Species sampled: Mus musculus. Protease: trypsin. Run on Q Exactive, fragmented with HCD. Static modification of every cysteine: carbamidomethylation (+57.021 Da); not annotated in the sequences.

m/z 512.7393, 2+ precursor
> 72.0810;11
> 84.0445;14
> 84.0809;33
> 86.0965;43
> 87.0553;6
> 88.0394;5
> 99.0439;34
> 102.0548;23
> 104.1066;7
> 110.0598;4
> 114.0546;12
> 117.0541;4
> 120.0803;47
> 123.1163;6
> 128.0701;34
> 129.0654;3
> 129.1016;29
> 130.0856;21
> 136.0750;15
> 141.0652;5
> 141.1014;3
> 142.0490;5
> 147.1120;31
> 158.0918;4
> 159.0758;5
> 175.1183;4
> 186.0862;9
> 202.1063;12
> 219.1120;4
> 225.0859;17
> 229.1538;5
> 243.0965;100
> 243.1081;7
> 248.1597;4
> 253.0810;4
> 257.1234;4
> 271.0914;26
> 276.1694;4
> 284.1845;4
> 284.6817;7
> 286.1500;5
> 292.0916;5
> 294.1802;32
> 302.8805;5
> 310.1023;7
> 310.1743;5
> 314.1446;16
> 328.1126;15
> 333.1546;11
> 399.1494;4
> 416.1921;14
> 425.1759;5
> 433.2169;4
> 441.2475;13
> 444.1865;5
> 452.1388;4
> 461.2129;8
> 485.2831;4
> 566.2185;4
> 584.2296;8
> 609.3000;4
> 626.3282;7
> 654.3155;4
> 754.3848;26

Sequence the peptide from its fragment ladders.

The uncharged mass of the precursor at m/z 512.7393 (2+) is 1023.464 Da.

y-ion ladder, read starting at the C-terminus, from H2O plus a proton (19.018):
y1 147.1120: +128.0942 = K
y2 294.1802: +147.0682 = F
y3 441.2475: +147.0673 = F
y5 626.3282: +185.0807 = a gap that may be A + N, or G + Q (this step gives no order)
y? 754.3848: +128.0566 = a gap that may be Q, or A + G (this step gives no order)
From the end of the y ladder to the whole peptide (MH+): 270.09 = a gap, not read here

Take a proton (1.007) as the start and read the b series from the N-terminus:
b1 142.0490: +141.0417 = D with the terminal +26.02
b2 271.0914: +129.0424 = E
b3 328.1126: +57.0212 = G
b4 399.1494: +71.0368 = A
b6 584.2296: +185.0802 = a gap that may be A + N, or G + Q (this step gives no order)
Remaining mass between the last b ion and MH+ - H2O: 422.23 = a gap, not read here

Reading, N- to C-terminus: (+26)-DEGA[gap 185.0802]FFK (unresolved stretches are given as masses).

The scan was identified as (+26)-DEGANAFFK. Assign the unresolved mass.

NA weighs 185.080, for the gap of 185.0802.
Total: 1023.466 Da calculated, 1023.464 Da from the precursor.

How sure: 0.85
Annotation: y1 (147.1120); y2 (294.1802); y3 (441.2475); y5 (626.3282); y7 (754.3848); b1 (142.0490); b2 (271.0914); b3 (328.1126); b4 (399.1494); b6 (584.2296); y1-H2O (129.1016); y1-NH3 (130.0856); y2-H2O (276.1694); y5-NH3 (609.3000); y8-H2O^2 (433.2169); b2-H2O (253.0810); b3-H2O (310.1023); b6-H2O (566.2185); a1 (114.0546); a2 (243.0965); int. GA (129.0654); int. AN-CO (158.0918); int. AN (186.0862); int. AF (219.1120); int. GAN (243.1081); int. ANA (257.1234); int. GANA (314.1446); int. NAF (333.1546); Imm-E-H2O (84.0445); Imm-K-NH3 (84.0809); Imm-N (87.0553); Imm-D (88.0394); Imm-E (102.0548); Imm-F (120.0803)